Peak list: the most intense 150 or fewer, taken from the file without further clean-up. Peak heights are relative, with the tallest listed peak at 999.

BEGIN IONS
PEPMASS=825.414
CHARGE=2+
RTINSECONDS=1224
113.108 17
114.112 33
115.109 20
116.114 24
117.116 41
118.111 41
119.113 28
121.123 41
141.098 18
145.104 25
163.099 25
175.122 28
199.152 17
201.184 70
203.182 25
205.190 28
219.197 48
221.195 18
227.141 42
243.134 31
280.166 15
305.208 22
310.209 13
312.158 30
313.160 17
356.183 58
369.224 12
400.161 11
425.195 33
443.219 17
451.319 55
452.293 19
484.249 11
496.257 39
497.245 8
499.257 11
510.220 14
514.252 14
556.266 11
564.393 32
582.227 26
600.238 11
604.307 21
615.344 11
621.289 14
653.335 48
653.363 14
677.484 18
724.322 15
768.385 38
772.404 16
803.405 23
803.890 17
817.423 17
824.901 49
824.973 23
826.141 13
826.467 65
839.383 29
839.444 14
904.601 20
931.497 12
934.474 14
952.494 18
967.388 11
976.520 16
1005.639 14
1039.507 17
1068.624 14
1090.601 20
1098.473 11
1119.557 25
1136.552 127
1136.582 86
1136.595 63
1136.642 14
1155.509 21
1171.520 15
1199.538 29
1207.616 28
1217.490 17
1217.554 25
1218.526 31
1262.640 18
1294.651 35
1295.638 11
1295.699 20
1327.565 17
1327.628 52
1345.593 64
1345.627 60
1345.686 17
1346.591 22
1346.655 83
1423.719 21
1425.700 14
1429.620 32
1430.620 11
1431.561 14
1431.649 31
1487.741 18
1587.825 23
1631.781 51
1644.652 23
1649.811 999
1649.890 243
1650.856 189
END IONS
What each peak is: 175.122 y1 +R | 653.335 y5 | 768.385 y6 +D | 952.494 y8 +LA | 1136.582 y10 +PS | 1207.616 y11 +A | 604.307 y11²⁺ | 1294.651 y12 +S | 1423.719 y13 +E | 227.141 b2 +(+42.01)-AL | 356.183 b3 +E | 443.219 b4 +S | 514.252 b5 +A | 499.257 y4-NH3 | 934.474 y8-H2O | 1119.557 y10-NH3 | 425.195 b4-H2O | 1345.593 b13-NH3 | 113.108 reporter ion | 114.112 reporter ion | 115.109 reporter ion | 116.114 reporter ion | 117.116 reporter ion | 118.111 reporter ion | 119.113 reporter ion | 121.123 reporter ion | 1346.591 b13-NH3 isotope
Peptide: (+42.01)-ALESAPSLADHNNIR, probability 0.99
Modified residues: acetylation on the N-terminus | Molecular formula: C69H112N22O25 | Calculated mass: 1648.8169 Da | Cleavages seen: 8 of 14 | Protein's organism: Arachis hypogaea | Precursor neutral mass: 1648.813 Da | Residues the ladder does not order: A1-L2, P6-S7, L8-A9, H11-I14

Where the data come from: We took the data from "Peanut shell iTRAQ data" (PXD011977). Sample from Arachis hypogaea. Recorded for this sample: run type: fraction series; material: shell; extract: high-pH reversed-phase peptide fraction; itraq channels: mixed treatment conditions. Digestion protease: trypsin. Acquisition was done on TripleTOF 5600.